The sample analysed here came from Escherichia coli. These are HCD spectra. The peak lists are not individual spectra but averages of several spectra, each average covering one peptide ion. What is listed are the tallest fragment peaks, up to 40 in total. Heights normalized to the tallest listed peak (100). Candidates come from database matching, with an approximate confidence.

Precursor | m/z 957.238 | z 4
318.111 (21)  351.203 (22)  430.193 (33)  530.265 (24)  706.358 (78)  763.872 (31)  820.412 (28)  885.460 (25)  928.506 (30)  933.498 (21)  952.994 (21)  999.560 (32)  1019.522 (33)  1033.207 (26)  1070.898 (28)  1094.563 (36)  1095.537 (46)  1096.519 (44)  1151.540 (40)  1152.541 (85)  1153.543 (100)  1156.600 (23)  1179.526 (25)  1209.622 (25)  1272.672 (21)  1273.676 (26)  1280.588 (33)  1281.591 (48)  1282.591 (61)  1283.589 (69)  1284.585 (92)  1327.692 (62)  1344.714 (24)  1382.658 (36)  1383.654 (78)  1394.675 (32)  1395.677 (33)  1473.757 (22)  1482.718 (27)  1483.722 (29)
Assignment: AGAGTDAAIDSLKPYLDKGDIIIDGGN(+0.98)TFFQDTIRR 60%; something unlisted 40%
Explained peaks:
- 763.872: b16-H2O 2+
- 885.460: b18-H2O 2+
- 928.506: y24 3+
- 952.994: p-NH3 4+
- 1094.563: b32 3+
- 1153.543: b13-H2O
- 1209.622: y33 3+
- 1280.588: y10-H2O
- 1281.591: y10-NH3
- 1282.591: y10-NH3 isotope
- 1283.589: y10-NH3 2nd isotope
- 1284.585: y10-NH3 3rd isotope
- 1383.654: y24-NH3 2+
- 1394.675: y12-H2O
- 1395.677: y12-NH3
- 1483.722: y26-NH3 2+